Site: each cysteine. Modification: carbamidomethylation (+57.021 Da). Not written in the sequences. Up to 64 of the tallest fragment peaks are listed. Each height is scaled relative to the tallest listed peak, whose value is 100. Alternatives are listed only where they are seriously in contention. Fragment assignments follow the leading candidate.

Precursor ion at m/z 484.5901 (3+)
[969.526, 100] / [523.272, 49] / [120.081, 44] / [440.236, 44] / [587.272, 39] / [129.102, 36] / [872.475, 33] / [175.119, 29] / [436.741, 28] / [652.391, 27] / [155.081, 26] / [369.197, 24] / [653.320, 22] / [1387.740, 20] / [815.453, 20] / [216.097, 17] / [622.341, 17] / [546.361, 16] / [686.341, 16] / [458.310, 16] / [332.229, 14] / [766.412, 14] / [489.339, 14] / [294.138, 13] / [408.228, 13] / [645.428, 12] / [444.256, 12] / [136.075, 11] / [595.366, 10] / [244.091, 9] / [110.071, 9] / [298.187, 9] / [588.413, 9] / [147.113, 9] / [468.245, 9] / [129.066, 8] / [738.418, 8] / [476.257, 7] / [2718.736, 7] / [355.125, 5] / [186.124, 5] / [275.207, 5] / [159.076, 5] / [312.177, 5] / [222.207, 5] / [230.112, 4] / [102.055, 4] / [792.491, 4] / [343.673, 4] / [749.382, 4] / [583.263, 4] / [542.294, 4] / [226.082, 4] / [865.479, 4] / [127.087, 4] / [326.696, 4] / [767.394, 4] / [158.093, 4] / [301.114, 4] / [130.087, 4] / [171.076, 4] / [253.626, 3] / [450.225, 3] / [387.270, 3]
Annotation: 110.071: imm(H), 158.093: y1-17, 175.119: y1, 294.138: y5^2+, 301.114: DQG internal, 312.177: y2, 343.673: y6^2+, 369.197: y3, 440.236: y4, 468.245: b4, 523.272: y5-64, 587.272: y5, 622.341: y6-64, 653.320: b6, 686.341: y6, 738.418: a7, 749.382: b7-17, 766.412: b7, 865.479: b8
Call: (-17.03)-QLKDQGLVM(+15.99)AGHR (prob. 90%)
Modified residues: cyclisation to pyroglutamate on the N-terminus and oxidation on M9; Calculated monoisotopic mass: 1450.7351 Da; Intensity explained: 34%; Bond coverage: 8 of 12; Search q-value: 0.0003; Protein's organism: Sordaria macrospora

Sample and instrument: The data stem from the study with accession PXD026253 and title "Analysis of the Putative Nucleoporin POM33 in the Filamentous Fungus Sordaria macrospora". The sample material stems from Sordaria macrospora. Recorded for this sample: material: mycelium; medium: biomalt maize medium (BMM), liquid; time: 3 days growth; extract: anti-TagRFP-T pulldown, in-gel tryptic digest. Protease for the digest: trypsin. The experiment used Q Exactive HF as its mass spectrometer. Where isotope peaks gave a fragment's charge, it was converted to its singly charged m/z.